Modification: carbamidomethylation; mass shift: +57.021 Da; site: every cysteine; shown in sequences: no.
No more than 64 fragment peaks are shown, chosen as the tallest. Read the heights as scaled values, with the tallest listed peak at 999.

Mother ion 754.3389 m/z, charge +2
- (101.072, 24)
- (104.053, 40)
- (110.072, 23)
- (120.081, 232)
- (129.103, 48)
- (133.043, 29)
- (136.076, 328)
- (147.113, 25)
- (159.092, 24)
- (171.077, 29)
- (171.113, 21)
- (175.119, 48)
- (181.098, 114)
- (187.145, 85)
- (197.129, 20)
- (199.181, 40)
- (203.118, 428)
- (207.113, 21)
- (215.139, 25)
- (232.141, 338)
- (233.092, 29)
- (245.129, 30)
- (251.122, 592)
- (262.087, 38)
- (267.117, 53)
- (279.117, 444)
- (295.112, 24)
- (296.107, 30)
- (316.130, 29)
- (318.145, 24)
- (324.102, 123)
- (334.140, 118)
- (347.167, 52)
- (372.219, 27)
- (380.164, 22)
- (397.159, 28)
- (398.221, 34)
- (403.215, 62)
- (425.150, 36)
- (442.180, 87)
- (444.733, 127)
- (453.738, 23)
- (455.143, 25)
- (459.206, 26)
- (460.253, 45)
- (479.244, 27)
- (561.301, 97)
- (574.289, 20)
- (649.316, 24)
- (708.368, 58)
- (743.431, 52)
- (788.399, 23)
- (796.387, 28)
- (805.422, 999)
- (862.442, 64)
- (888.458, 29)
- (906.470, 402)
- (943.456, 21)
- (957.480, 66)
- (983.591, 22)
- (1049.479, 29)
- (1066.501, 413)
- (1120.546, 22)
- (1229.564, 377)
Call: FMYCTPFTLDGR
Posterior probability: 99%
Close rivals: none found
Modified residues: only the fixed ones
Elemental formula: C68H98N16O19S2
Calculated mass: 1506.6636 Da
Error: -0.2 ppm
Intensity explained: 79%
Bond coverage: 10 of 11
From protein: Dedicator of cytokinesis protein 7 (DOCK7, Q96N67)
Taxon: Homo sapiens
Observed mass: 1506.663 Da
Order not fixed by the main ion series: F1-M2
Ion assignments:
805.422 → y7
251.122 → a2
279.117 → b2
1066.501 → y9
906.470 → y8
1229.564 → y10
232.141 → y2
136.076 → imm(Y)
120.081 → imm(F)
444.733 → y8-H2O++
324.102 → internal YC
561.301 → y5
442.180 → b3
187.145 → internal TL-CO
403.215 → y7++
708.368 → y6
267.117 → internal MY-CO
347.167 → y3
175.119 → y1
460.253 → y4
104.053 → imm(M)
262.087 → internal CT
425.150 → internal YCT
245.129 → internal PF
296.107 → internal YC-CO
1049.479 → y9-NH3
133.043 → imm(C(cam))
888.458 → y8-H2O
455.143 → internal MYC
215.139 → internal TL
295.112 → internal MY
788.399 → y7-NH3
453.738 → y8++
197.129 → internal TL-H2O
574.289 → internal PFTLD

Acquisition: In terms of species, the sample is from Homo sapiens. Sample conditions: material: kidney tissue; method: LC-MS/MS, Q Exactive HF. Enzyme: trypsin. Ion dissociation was performed by HCD.